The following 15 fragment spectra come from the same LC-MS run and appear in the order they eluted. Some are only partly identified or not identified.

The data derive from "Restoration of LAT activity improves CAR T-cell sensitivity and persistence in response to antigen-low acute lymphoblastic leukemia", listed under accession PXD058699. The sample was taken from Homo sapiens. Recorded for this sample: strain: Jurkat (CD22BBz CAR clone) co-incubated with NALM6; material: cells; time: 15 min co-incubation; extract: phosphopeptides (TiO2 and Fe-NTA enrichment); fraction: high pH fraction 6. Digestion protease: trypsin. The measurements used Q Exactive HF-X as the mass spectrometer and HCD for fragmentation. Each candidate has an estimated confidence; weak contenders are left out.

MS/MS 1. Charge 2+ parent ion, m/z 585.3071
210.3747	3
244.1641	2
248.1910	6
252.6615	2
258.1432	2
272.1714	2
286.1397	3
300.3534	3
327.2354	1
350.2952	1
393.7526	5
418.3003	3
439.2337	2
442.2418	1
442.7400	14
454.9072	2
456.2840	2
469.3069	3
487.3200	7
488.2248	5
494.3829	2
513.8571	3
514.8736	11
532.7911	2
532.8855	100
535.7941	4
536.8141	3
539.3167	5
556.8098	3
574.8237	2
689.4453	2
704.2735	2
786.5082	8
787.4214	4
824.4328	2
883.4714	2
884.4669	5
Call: GEVPPK(+4)ET(ph)PK(+4)
Est. probability: 55%
Runners-up: none
Observed mass: 1168.600 Da
Fragment assignments:
248.1910,y2
258.1432,a3
286.1397,b3
327.2354,int(PPK(+4))
393.7526,y7-H3PO4²⁺
442.7400,y7²⁺
689.4453,y6-H3PO4
787.4214,y6
884.4669,y7

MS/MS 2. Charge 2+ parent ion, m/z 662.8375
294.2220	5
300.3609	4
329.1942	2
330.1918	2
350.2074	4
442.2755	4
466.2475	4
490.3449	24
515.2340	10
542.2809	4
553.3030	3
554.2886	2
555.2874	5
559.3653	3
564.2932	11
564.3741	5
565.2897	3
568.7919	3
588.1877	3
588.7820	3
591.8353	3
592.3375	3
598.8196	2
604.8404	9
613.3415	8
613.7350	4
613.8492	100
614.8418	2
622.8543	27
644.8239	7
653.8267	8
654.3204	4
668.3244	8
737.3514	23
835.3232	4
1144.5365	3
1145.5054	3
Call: STTTR(+6)DS(ph)PVLR(+6)
Est. probability: 99%
Runners-up: none
Calculated monoisotopic mass: 1323.6587 Da
Organism: Homo sapiens
Observed mass: 1323.660 Da
Fragment assignments:
294.2220,y2
490.3449,y4
553.3030,b5
559.3653,y5-H3PO4
568.7919,y9²⁺
613.8492,parent-H3PO4²⁺
653.8267,parent-H2O²⁺
654.3204,parent-NH3²⁺
668.3244,b6
737.3514,b7-H3PO4
835.3232,b7
1144.5365,b10

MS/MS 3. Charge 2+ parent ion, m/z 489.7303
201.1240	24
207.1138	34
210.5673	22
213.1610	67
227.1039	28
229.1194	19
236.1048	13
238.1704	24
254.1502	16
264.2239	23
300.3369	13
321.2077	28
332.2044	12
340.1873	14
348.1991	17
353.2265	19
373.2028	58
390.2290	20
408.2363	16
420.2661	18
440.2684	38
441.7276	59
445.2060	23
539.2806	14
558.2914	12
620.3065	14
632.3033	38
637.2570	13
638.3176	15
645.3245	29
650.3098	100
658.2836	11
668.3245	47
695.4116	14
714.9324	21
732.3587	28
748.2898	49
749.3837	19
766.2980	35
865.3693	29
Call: IVEMST(ph)SK(+4)
Est. probability: 65%
Runners-up: IVEMS(ph)TSK(+4) (confidence 20%); IVEMSTS(ph)K(+4) (confidence 15%)
The doubt is over which residue is modified.
Observed mass: 977.446 Da
Fragment assignments (first sequence):
213.1610,b2
238.1704,y2
321.2077,y3-H3PO4
408.2363,y4-H3PO4
539.2806,y5-H3PO4
637.2570,y5
668.3245,y6-H3PO4
748.2898,y6-H2O
766.2980,y6
865.3693,y7

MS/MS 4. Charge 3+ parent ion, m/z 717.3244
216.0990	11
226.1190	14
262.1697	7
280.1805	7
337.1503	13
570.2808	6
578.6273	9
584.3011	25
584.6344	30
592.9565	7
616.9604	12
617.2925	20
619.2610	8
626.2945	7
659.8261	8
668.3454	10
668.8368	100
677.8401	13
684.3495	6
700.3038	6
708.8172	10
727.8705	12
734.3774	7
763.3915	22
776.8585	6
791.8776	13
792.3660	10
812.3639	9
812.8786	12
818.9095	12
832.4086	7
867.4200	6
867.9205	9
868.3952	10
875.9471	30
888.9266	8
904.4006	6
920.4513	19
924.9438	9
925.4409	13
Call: GDEPQASGYHS(ph)EGETLK(+4)EK(+4)
Est. probability: 40%
Runners-up: GDEPQASGYHSEGET(ph)LK(+4)EK(+4) (confidence 40%); GDEPQAS(ph)GYHSEGETLK(+4)EK(+4) (confidence 10%)
The doubt is over which residue is modified.
Organism: Homo sapiens
Observed mass: 2148.951 Da
Fragment assignments (first sequence):
216.0990,int(ASG)
262.1697,y2-H2O
280.1805,y2
616.9604,y16³⁺
617.2925,y16³⁺ iso1
684.3495,y12-H3PO4²⁺
727.8705,y13-H3PO4²⁺
763.3915,y14-H3PO4²⁺
776.8585,y13²⁺
812.3639,y14²⁺
867.4200,y15-H2O²⁺
867.9205,y15-H2O²⁺ iso1
875.9471,y16-H3PO4²⁺
924.9438,y16²⁺
925.4409,y16²⁺ iso1

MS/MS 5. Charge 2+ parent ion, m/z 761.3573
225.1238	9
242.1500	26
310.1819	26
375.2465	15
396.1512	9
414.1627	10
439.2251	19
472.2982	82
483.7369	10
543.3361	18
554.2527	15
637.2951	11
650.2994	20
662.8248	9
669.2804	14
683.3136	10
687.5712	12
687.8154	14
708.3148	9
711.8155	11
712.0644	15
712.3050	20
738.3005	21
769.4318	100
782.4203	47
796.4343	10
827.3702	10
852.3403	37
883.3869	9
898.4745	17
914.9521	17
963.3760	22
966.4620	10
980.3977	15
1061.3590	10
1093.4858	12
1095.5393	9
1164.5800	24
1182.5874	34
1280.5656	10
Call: LQSS(ph)QEPEAPPPR(+6)
Est. probability: 55%
Runners-up: LQS(ph)SQEPEAPPPR(+6) (confidence 40%)
The doubt is over which residue is modified.
Organism: Homo sapiens
Observed mass: 1520.700 Da
Fragment assignments (first sequence):
225.1238,b2-NH3
242.1500,b2
375.2465,y3
472.2982,y4
543.3361,y5
769.4318,y7
898.4745,y8
1182.5874,y11-H3PO4
1280.5656,y11

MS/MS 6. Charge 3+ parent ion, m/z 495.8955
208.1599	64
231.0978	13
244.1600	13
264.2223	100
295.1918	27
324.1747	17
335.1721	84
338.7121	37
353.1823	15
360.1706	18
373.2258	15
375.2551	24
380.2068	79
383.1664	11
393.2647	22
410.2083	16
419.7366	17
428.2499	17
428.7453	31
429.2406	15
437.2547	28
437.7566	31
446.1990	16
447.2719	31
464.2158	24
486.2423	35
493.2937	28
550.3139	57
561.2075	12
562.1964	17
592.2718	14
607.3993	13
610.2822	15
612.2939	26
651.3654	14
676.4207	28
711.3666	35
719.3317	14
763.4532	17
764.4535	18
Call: EK(+4)GSFS(ph)DTGLGDGK(+4)
Est. probability: 60%
Runners-up: EK(+4)GS(ph)FSDTGLGDGK(+4) (confidence 30%)
The doubt is over which residue is modified.
Organism: Homo sapiens
Observed mass: 1484.665 Da
Fragment assignments (first sequence):
208.1599,y2
244.1600,b2-H2O
380.2068,y4
493.2937,y5
550.3139,y6
651.3654,y7

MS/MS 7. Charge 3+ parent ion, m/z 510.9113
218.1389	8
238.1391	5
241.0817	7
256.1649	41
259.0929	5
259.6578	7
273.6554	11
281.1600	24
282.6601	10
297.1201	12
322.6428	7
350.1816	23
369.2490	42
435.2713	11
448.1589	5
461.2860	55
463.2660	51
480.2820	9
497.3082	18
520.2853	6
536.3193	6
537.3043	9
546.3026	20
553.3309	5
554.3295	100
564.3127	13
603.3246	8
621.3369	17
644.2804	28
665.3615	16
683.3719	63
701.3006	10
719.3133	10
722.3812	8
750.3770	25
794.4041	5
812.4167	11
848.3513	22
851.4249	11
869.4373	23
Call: not identified
Observed mass: 1529.712 Da

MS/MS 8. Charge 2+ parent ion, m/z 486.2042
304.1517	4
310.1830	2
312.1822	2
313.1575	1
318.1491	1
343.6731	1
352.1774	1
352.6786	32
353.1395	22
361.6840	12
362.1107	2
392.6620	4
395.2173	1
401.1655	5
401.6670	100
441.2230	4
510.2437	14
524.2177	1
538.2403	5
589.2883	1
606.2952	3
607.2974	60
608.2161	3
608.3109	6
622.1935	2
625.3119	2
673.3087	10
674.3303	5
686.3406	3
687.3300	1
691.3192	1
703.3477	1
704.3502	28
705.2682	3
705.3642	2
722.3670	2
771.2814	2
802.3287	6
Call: SIYDT(ph)MR(+6)
Est. probability: 85%
Runners-up: none
Calculated monoisotopic mass: 970.3927 Da
Organism: Homo sapiens
Observed mass: 970.394 Da
Fragment assignments:
312.1822,y2
395.2173,y3-H3PO4
510.2437,y4-H3PO4
608.2161,y4
673.3087,y5-H3PO4
771.2814,y5

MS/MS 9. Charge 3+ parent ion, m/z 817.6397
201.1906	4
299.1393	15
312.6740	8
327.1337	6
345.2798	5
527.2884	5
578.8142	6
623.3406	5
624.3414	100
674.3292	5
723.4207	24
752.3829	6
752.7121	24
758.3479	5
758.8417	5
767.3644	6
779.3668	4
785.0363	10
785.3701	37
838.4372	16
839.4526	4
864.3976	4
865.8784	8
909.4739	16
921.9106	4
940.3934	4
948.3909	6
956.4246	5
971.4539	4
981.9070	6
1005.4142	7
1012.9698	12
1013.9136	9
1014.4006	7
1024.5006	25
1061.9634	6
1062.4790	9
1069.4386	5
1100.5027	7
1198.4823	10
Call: YYMSDDISR(+6)DS(ph)DGM(ox)DEQC(cam)R(+6)
Est. probability: 15%
Runners-up: YYMS(ph)DDISR(+6)DSDGM(ox)DEQC(cam)R(+6) (confidence 10%); YYMSDDIS(ph)R(+6)DSDGM(ox)DEQC(cam)R(+6) (confidence 5%)
The doubt is over which residue is modified.
Observed mass: 2449.897 Da
Fragment assignments (first sequence):
299.1393,a2
327.1337,b2
948.3909,y16-H3PO4²⁺
1013.9136,y17-H3PO4²⁺

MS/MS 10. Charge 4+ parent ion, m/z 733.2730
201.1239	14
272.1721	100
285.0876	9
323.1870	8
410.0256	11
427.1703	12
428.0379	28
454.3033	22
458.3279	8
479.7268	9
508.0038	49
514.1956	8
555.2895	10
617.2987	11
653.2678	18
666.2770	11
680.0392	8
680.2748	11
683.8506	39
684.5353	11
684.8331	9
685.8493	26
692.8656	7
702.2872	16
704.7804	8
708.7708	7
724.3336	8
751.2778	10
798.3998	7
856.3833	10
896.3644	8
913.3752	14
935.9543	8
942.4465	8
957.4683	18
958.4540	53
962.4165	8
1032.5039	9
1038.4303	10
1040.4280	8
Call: WDET(ph)PKT(ph)ERDT(ph)PGHGSGWAET(ph)PR
Est. probability: 80%
Runners-up: none
Observed mass: 2929.063 Da
Fragment assignments:
272.1721,y2
514.1956,b4-H3PO4
555.2895,y5-H3PO4
617.2987,y12-H3PO4²⁺
653.2678,y5
666.2770,y12²⁺
708.7708,parent-H3PO4⁴⁺
751.2778,b11-H3PO4²⁺
798.3998,y7-H3PO4
896.3644,y7
942.4465,y9-H3PO4
1040.4280,y9

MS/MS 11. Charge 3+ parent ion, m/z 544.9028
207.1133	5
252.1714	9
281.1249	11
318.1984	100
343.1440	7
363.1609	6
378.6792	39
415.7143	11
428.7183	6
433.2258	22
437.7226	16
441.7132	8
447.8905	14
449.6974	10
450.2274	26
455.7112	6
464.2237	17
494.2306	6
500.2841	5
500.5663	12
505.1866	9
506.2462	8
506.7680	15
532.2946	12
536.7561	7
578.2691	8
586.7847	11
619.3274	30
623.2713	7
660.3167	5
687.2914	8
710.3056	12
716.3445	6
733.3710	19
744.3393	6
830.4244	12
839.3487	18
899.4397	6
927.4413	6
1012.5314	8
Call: QSFC(cam)LS(ph)PNSVDHR(+6)
Est. probability: 99%
Runners-up: none
Calculated monoisotopic mass: 1631.6859 Da
Organism: Homo sapiens
Observed mass: 1631.687 Da
Fragment assignments:
318.1984,y2
415.7143,y7²⁺
433.2258,y3
450.2274,y8-H3PO4²⁺
505.1866,b4-H2O
506.7680,y9-H3PO4²⁺
532.2946,y4
586.7847,y10-H3PO4²⁺
619.3274,y5
660.3167,y11-H3PO4²⁺
716.3445,y6-NH3
733.3710,y6
830.4244,y7
899.4397,y8-H3PO4
1012.5314,y9-H3PO4

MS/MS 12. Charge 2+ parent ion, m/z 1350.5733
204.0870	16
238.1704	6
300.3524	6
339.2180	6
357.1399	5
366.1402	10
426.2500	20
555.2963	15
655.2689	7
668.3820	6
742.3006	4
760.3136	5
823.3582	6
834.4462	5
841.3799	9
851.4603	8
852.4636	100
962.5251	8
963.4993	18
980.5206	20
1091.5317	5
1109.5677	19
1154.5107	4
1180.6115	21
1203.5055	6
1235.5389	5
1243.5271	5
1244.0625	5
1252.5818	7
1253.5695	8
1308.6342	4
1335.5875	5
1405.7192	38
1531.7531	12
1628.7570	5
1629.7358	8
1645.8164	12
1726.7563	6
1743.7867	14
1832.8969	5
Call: DTS(ph)ATSQSVNGS(ph)PQAEQPSLESTSK(+4)
Est. probability: 40%
Runners-up: DTSATS(ph)QSVNGS(ph)PQAEQPSLESTSK(+4) (confidence 25%); DT(ph)SATSQSVNGS(ph)PQAEQPSLESTSK(+4) (confidence 15%); DTSAT(ph)SQSVNGS(ph)PQAEQPSLESTSK(+4) (confidence 15%)
The doubt is over which residue is modified.
Organism: Homo sapiens
Observed mass: 2699.132 Da
Fragment assignments (first sequence):
238.1704,y2
339.2180,y3
357.1399,b4-H3PO4
426.2500,y4
555.2963,y5
668.3820,y6
760.3136,b8-H3PO4
834.4462,y8-H2O
852.4636,y8
962.5251,y9-H2O
963.4993,y9-NH3
980.5206,y9
1109.5677,y10
1180.6115,y11
1244.0625,y24-H3PO4²⁺
1405.7192,y13
1531.7531,y15-H3PO4
1629.7358,y15
1645.8164,y16-H3PO4
1726.7563,y16-NH3
1743.7867,y16

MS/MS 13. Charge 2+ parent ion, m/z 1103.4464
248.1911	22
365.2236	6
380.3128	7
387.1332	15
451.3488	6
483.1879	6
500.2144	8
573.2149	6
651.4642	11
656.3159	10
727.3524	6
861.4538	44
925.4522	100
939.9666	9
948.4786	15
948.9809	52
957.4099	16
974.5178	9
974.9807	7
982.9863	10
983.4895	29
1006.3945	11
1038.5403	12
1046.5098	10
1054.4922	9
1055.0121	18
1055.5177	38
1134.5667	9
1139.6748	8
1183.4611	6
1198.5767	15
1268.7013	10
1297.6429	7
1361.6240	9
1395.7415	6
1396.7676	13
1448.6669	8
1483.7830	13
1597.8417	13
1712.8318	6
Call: T(ph)ASDTDSSYC(cam)IPTAGM(ox)SPSR(+6)
Est. probability: 30%
Runners-up: TASDT(ph)DSSYC(cam)IPTAGM(ox)SPSR(+6) (confidence 20%); TASDTDS(ph)SYC(cam)IPTAGM(ox)SPSR(+6) (confidence 20%); TAS(ph)DTDSSYC(cam)IPTAGM(ox)SPSR(+6) (confidence 15%)
The doubt is over which residue is modified.
Organism: Homo sapiens
Observed mass: 2204.878 Da
Fragment assignments (first sequence):
365.2236,y3
573.2149,b6-H3PO4
656.3159,y6
727.3524,y7
861.4538,y9-CH4SO
925.4522,y9
1038.5403,y10
1134.5667,y11-CH4SO
1183.4611,b11-H3PO4
1198.5767,y11
1297.6429,y12-CH4SO
1361.6240,y12
1448.6669,y13

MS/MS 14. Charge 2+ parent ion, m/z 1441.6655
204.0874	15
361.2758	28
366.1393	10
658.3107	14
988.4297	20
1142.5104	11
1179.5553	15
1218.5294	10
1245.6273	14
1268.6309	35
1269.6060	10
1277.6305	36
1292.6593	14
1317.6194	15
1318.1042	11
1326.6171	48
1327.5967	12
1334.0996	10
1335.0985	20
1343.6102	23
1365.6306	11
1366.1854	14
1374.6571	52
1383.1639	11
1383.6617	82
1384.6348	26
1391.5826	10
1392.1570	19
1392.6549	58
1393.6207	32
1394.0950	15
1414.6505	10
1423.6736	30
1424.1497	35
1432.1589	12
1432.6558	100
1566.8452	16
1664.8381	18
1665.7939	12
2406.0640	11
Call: ETPGTLSSDTNDSGVELGEESR(+6)SS(ph)PLK(+4)
Est. probability: 40%
Runners-up: ETPGTLSSDTNDSGVELGEESR(+6)S(ph)SPLK(+4) (confidence 25%); ETPGTLSSDTNDSGVELGEES(ph)R(+6)SSPLK(+4) (confidence 25%)
The doubt is over which residue is modified.
Organism: Homo sapiens
Observed mass: 2881.316 Da
Fragment assignments (first sequence):
361.2758,y3
1142.5104,y21²⁺
1179.5553,y10
1218.5294,b12
1277.6305,y25-H3PO4²⁺
1292.6593,y11
1317.6194,b26-H3PO4²⁺
1318.1042,y25-NH3²⁺
1326.6171,y25²⁺
1392.6549,parent-H3PO4²⁺
1432.6558,parent-H2O²⁺
1566.8452,y15-H3PO4
1664.8381,y15

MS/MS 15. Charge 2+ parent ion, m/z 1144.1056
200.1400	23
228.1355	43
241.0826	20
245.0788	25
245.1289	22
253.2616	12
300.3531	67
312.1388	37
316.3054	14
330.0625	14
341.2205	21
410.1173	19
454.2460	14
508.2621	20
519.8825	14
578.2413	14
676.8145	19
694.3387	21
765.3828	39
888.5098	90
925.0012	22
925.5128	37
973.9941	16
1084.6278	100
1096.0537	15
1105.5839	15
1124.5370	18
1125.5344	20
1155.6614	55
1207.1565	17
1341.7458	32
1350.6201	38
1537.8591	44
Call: NILPMT(ph)PVWAPVPNLNADLK(+4)
Est. probability: 90%
Runners-up: none
Calculated monoisotopic mass: 2286.1785 Da
Organism: Homo sapiens
Observed mass: 2286.197 Da
Fragment assignments:
200.1400,a2
228.1355,b2
341.2205,b3
410.1173,int(PMT(ph))
454.2460,int(PVWA)
888.5098,y8
925.0012,y17-H3PO4²⁺
973.9941,y17²⁺
1084.6278,y10
1105.5839,b10-H3PO4
1155.6614,y11
1341.7458,y12
1537.8591,y14